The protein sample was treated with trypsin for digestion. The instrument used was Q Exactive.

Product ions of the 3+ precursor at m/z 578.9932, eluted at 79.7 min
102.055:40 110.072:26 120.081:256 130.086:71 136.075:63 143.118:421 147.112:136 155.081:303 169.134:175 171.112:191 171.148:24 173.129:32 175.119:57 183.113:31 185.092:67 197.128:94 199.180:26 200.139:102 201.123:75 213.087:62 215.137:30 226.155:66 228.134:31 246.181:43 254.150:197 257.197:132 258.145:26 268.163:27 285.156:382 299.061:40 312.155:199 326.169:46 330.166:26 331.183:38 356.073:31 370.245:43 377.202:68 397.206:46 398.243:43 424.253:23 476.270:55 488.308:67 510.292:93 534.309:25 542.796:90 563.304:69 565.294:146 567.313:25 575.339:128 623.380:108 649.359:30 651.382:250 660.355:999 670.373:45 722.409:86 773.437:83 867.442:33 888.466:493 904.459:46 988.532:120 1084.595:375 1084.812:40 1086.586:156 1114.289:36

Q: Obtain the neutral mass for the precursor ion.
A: Using (m/z − 1.00728) × 3, the mass is 1733.958 Da.

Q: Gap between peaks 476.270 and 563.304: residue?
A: Gap 87.034: serine (S), residue mass 87.032.

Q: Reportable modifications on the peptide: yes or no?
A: No, there is none to report.

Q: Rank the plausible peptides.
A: GINLPGVPVDLPSVTEK
Match confidence: 0.99

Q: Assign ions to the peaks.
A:
y_1+	147.112
y_3+	377.202
y_4+	476.270
y_5+	563.304
y_6+	660.355
y_7+	773.437
y_8+	888.466
y_10+	1084.595
y_10++	542.796
b_2+	171.112
b_3+	285.156
b_4+	398.243
b_7+	651.382
y_1-NH3+	130.086
y_2-H2O+	258.145
a_2+	143.118
a_4+	370.245
internal PG	155.081
internal VP-CO	169.134
internal VT-CO	173.129
internal VT-H2O	183.113
internal PS	185.092
internal VP	197.128
internal IN-CO	200.139
internal VT	201.123
internal IN	228.134
internal PGV	254.150
internal LPG	268.163
internal PVD	312.155
internal DLP	326.169
internal VTE	330.166
internal PGVPVD	565.294
Imm-E	102.055

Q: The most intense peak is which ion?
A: The ion y_6+ gives the peak at m/z 660.355; it corresponds to the last 6 residues (PSVTEK), charge 1+.

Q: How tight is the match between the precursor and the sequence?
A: theoretical_mz=578.9927; error=+0.8 ppm.

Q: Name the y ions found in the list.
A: y1, y3, y4, y5, y6, y7, y8 and y10.

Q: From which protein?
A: Pyruvate kinase (Pykl1, Q9VD23), residues 141 to 157; it is shared, with other genes numbering 1.